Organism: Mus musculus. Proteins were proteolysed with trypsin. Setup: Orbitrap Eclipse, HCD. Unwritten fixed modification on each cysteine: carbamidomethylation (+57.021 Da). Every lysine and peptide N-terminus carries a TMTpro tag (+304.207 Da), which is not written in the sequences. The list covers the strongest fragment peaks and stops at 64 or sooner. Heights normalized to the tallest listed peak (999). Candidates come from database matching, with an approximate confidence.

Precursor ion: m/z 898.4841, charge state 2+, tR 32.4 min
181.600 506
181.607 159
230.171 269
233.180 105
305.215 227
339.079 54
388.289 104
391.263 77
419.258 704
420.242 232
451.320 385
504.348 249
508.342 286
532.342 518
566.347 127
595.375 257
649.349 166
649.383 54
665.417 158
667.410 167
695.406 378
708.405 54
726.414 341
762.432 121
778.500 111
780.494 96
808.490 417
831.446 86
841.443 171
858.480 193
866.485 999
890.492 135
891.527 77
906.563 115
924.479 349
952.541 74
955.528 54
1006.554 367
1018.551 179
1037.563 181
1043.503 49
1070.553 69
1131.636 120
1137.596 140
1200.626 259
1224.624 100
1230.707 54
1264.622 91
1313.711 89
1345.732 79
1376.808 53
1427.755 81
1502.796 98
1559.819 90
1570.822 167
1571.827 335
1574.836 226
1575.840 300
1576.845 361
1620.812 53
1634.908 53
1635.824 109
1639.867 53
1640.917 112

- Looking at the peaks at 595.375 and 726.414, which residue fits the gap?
  With a residue mass of 131.040, methionine (M) matches the gap of 131.039.

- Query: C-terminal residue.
  Residue: lysine (K).

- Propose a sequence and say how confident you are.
  NIYLM[Oxidation]DMSGK (0.99)

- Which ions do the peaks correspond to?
  866.485 → parent-64^2+
419.258 → b1
532.342 → b2
808.490 → b4
451.320 → y1
695.406 → b3
1006.554 → b6-64
924.479 → y6-64
726.414 → y4
508.342 → y2
1200.626 → y8-64
595.375 → y3
504.348 → a2
305.215 → cleaved tag
1037.563 → y7-64
841.443 → y5
667.410 → a3
1137.596 → b7-64
1224.624 → b8-64
780.494 → a4
1264.622 → y8
1313.711 → y9-64
391.263 → a1
891.527 → b5-64
1070.553 → b6
955.528 → b5
708.405 → y4-18

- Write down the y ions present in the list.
  y1, y2, y3, y4, y5 and y8.